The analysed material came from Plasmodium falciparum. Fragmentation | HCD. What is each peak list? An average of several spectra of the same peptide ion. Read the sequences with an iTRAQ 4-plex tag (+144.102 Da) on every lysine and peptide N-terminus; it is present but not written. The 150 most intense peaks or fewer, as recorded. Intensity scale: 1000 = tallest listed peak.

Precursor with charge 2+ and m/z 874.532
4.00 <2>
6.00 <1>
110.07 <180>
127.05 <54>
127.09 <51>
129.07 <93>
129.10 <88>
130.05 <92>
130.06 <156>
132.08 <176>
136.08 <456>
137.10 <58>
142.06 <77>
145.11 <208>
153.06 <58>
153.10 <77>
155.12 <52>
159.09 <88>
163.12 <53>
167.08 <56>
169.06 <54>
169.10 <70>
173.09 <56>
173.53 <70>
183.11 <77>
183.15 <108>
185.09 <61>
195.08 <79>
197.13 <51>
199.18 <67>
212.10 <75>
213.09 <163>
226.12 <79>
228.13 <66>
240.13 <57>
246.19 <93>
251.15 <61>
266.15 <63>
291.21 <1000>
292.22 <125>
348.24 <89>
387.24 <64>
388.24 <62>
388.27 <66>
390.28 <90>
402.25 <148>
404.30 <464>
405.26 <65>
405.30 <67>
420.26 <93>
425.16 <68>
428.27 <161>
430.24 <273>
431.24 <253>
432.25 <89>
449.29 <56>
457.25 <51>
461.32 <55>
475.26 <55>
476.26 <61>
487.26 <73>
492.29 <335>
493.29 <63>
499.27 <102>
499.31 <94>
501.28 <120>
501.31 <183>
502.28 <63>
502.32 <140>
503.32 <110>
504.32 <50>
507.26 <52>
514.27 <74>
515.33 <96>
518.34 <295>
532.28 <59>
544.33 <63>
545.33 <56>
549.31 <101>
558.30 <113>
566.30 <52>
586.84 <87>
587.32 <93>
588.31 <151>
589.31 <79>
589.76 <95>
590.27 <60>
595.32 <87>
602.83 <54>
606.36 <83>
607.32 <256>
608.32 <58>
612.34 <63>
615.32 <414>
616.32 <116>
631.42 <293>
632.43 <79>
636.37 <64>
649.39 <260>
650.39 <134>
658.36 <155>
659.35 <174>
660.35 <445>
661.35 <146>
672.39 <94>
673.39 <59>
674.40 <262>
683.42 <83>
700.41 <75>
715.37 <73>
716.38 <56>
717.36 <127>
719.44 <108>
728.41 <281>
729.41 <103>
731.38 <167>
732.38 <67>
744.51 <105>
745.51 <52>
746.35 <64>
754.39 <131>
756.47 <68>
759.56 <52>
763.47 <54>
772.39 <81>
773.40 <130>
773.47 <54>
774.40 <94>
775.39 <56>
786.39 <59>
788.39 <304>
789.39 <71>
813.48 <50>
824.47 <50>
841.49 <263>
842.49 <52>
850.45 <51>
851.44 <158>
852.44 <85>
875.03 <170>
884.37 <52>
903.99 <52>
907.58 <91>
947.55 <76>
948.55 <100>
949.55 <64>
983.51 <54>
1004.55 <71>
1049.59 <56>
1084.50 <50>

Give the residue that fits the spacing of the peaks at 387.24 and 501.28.
gap=114.04; residue=asparagine (N); residue mass=114.04

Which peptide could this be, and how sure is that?
ELNNLLYIINIK
Est. probability: 99%
Other contenders: none

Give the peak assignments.
136.08	immonium Y
145.11	cleaved tag
291.21	y1+
292.22	y1+ isotope
387.24	b2+
404.30	y2+
405.30	y2+ isotope
501.28	b3+
501.31	y3-NH3+
502.28	b3+ isotope
503.32	LLYI internal
504.32	LLYI internal isotope
518.34	y3+
587.32	a4+
615.32	b4+
616.32	b4+ isotope
631.42	y4+
632.43	y4+ isotope
700.41	a5+
728.41	b5+
729.41	b5+ isotope
744.51	y5+
745.51	y5+ isotope
813.48	a6+
824.47	b6-NH3+
841.49	b6+
842.49	b6+ isotope
907.58	y6+
1004.55	b7+

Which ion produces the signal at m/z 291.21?
m/z 291.21 is due to y1+, that is, the last residue (K), charge 1+.